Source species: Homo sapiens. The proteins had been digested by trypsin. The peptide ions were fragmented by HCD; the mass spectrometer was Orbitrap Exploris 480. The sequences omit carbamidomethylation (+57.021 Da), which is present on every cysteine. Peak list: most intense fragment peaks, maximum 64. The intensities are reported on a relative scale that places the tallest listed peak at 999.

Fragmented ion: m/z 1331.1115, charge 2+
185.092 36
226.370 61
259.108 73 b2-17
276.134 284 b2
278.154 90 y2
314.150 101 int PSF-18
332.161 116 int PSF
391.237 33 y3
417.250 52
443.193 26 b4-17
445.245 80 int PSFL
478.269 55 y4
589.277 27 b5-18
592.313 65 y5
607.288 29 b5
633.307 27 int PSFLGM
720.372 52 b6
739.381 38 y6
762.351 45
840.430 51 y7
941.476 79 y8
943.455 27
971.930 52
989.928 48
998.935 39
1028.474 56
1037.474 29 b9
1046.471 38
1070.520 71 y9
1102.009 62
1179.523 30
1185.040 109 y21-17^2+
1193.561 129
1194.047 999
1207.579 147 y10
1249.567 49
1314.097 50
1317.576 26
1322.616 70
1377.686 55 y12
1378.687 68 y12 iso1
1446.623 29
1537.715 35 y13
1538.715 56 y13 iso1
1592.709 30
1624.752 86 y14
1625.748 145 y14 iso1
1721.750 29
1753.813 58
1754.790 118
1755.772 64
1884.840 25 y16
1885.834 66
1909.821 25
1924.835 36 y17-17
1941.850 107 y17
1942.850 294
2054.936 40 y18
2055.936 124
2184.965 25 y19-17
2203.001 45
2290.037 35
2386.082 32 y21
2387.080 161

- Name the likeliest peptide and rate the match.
  - FQPSFLGMESCGIHETTFNSIMK - confident

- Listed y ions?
  y2, y3, y4, y5, y6, y7, y8, y9, y10, y12, y13, y14, y16, y17, y18 and y21.